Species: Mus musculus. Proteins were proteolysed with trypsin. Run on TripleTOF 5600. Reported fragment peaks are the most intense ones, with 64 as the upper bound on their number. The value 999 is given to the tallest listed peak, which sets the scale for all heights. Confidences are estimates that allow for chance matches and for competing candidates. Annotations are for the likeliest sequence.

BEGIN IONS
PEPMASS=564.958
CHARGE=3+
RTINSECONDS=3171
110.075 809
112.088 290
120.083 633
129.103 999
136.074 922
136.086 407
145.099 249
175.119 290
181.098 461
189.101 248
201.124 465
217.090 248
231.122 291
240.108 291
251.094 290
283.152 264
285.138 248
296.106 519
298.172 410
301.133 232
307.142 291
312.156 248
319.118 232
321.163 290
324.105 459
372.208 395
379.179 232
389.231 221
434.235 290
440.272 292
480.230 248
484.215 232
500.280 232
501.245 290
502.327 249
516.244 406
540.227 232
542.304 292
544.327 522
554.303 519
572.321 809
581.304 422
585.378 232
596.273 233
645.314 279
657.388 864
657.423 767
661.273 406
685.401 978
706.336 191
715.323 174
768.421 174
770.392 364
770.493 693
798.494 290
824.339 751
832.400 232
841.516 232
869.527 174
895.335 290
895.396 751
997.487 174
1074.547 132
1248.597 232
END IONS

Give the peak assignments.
{"175.119": "y1 +R", "501.245": "y3 +YY", "661.273": "y4 +C[Carbamidomethyl]", "824.339": "y5 +Y", "572.321": "b6", "685.401": "b7 +L", "798.494": "b8 +L", "869.527": "b9 +A", "484.215": "y3-NH3", "596.273": "y9-NH3++", "554.303": "b6-H2O", "770.493": "a8", "112.088": "imm R-NH3", "136.074": "imm Y"}

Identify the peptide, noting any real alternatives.
SRAGLSLLAYC[Carbamidomethyl]YYR - high, 99%

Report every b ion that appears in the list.
b6, b7, b8 and b9.

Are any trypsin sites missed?
Missed cleavage count: 1; located after R2.

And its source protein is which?
Intraflagellar transport protein 70B (Ift70b, Q9CY00), residues 44 to 57; the same sequence is also encoded elsewhere (other genes: 2).

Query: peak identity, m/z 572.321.
Ion: b6. m/z: 572.321. Corresponds to the first 6 residues (SRAGLS), charge 1+.